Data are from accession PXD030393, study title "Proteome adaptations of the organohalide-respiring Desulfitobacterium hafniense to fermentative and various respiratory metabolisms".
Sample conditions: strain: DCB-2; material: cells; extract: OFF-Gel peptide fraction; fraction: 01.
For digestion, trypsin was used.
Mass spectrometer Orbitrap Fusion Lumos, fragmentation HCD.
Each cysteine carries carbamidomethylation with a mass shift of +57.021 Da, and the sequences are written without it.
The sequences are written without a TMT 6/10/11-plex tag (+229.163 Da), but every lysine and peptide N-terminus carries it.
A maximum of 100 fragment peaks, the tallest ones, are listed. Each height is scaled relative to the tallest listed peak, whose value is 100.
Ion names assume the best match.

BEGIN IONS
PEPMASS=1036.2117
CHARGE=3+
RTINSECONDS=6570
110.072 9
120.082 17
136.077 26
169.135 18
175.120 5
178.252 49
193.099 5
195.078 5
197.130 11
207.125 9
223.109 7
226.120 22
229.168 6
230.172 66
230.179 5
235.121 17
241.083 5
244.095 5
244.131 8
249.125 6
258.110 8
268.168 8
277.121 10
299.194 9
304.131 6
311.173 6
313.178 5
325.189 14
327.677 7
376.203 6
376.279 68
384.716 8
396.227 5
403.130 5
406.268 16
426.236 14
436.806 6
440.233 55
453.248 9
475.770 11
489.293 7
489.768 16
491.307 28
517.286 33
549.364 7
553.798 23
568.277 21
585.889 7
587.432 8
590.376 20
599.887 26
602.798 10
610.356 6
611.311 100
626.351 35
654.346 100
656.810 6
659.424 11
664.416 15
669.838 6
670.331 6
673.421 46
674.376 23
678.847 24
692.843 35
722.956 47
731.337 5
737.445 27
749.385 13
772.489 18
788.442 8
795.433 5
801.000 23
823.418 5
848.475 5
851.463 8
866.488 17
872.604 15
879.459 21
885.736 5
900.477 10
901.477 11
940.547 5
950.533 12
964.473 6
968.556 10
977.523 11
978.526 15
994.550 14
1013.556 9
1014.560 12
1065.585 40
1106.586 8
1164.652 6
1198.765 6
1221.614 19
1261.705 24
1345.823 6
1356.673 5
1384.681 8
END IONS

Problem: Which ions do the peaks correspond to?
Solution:
376.279  y1 +K
491.307  y2 +D
590.376  y3 +V
737.445  y4 +F
866.488  y5 +E
994.550  y6 +Q
1065.585  y7 +A
1164.652  y8 +V
1261.705  y9 +P
517.286  b3 +TGE
654.346  b4 +H
327.677  b4^2
376.203  b5^2 +P
879.459  b6 +Q
440.233  b6^2
978.526  b7 +V
489.768  b7^2
1106.586  b8 +Q
553.798  b8^2
1221.614  b9 +D
611.311  b9^2
1384.681  b10 +Y
692.843  b10^2
749.385  b11^2 +I
848.475  y5-H2O
977.523  y6-NH3
602.798  b9-NH3^2
489.293  a3
626.351  a4
851.463  a6
950.533  a7
169.135  int PV-CO
197.130  int PV
207.125  int HP-CO
226.120  int PQ
235.121  int HP
244.095  int QD
249.125  int EF-CO
258.110  int QE
268.168  int PVA
277.121  int EF
311.173  int NPV
325.189  int PQV
396.227  int PVAQ
453.248  int PQVQ
568.277  int PQVQD
731.337  int PQVQDY
110.072  immonium H
120.082  immonium F
136.077  immonium Y
230.172  cleaved tag

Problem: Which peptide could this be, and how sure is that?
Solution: TGEHPQVQDYIFSNPVAQEFVDK - 99%

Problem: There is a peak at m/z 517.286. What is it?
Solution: At m/z 517.286 the ion is b3, which denotes the first 3 residues (TGE), charge 1+.

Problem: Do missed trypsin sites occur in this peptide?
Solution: No, none.